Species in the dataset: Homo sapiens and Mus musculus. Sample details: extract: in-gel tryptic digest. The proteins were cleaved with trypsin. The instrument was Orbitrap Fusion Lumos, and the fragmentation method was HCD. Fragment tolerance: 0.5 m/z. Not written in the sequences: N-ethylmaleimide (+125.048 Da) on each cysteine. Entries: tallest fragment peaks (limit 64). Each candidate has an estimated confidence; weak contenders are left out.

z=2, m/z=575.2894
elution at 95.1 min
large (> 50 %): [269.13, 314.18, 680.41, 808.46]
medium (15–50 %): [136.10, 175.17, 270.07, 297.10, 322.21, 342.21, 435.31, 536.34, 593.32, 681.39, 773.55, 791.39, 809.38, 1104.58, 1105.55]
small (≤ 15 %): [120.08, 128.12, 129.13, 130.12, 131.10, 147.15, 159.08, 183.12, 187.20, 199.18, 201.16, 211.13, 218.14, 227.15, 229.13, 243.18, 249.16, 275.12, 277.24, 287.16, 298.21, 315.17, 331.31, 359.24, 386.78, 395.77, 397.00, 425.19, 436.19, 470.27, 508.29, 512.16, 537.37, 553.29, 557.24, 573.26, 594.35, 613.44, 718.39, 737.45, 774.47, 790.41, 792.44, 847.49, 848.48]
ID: CLQSGTLFR
How sure: 99%
Modifications: only the fixed ones
Formula: C50H80N14O15S
Calculated monoisotopic mass: 1148.5648 Da
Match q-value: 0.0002
Protein's organism: Homo sapiens
Observed mass: 1148.564 Da
Residues whose order the peaks leave open: C1-L2
Annotated peaks: imm F at 120.08, y1 at 175.17, a1 at 201.16, y4++ at 269.13, a2 at 314.18, y2 at 322.21, b2 at 342.21, y7-H2O++ at 395.77, y3 at 435.31, y3 isotope at 436.19, b3 at 470.27, y4 at 536.34, y4 isotope at 537.37, b4 at 557.24, y5 at 593.32, y5 isotope at 594.35, y6 at 680.41, y6 isotope at 681.39, y7-H2O at 790.41, y7-NH3 at 791.39, y7-NH3 isotope at 792.44, y7 at 808.46, y7 isotope at 809.38